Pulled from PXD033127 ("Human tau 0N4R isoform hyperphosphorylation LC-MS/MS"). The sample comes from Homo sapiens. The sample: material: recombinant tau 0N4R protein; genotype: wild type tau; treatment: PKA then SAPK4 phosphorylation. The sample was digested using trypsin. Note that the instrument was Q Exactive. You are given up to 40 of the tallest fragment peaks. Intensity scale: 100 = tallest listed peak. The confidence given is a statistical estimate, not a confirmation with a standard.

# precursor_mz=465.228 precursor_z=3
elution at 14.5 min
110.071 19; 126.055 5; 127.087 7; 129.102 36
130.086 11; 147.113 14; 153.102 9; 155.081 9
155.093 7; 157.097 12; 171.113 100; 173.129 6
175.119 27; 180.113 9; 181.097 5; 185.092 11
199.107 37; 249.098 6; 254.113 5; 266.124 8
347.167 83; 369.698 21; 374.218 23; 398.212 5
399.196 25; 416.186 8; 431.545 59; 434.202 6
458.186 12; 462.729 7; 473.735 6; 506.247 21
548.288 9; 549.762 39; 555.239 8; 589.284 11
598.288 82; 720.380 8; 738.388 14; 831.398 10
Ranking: {"TPPSSGEPPKS[-18.0106]GDR": "leaning", "TPPSSGEPPKSGD[-18.0106]R": "doubtful"}
Protein's organism: Homo sapiens | Neutral mass: 1392.662 Da
Identified fragments for the leading candidate: PS-CO internal at 157.097, a2 at 171.113, y1 at 175.119, b2-H2O at 181.097, PS internal at 185.092, b2 at 199.107, y3 at 347.167, y7 2+ at 369.698, y12 3+ at 399.196, y4 at 416.186, y13 3+ at 431.545, PSSGE internal at 458.186, y9 2+ at 462.729, y10 2+ at 506.247, y11 2+ at 549.762, PPSSGE internal at 555.239, y12-H2O 2+ at 589.284, y12 2+ at 598.288, y7-H2O at 720.380, y7 at 738.388